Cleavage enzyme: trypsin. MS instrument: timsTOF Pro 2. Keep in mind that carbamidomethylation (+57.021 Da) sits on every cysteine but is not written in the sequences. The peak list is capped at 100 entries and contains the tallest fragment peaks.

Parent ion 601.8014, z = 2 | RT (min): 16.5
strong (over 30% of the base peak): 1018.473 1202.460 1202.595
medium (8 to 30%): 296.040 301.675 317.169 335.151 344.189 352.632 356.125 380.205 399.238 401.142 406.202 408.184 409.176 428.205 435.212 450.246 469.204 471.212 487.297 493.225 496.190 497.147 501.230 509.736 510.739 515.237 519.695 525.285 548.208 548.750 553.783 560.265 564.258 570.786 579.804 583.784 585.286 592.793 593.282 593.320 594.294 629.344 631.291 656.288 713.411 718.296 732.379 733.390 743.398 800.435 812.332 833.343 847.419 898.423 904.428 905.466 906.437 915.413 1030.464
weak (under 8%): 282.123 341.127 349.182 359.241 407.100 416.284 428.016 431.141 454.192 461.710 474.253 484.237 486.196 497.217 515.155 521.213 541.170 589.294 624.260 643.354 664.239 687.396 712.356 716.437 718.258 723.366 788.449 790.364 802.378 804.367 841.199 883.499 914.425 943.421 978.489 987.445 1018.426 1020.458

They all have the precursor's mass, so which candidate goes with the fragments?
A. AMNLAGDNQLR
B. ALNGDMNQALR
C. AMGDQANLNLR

Choice B, ALNGDMNQALR.

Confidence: 99%
Assigned peaks: {"359.241": "y3 +ALR", "487.297": "y4 +Q", "732.379": "y6 +MN", "847.419": "y7 +D", "904.428": "y8 +G", "1018.473": "y9 +N", "509.736": "y9^2", "471.212": "b5", "915.413": "b9", "501.230": "y9-17^2", "454.192": "b5-17", "592.793": "precursor-18^2", "593.282": "precursor-17^2", "1202.595": "precursor"}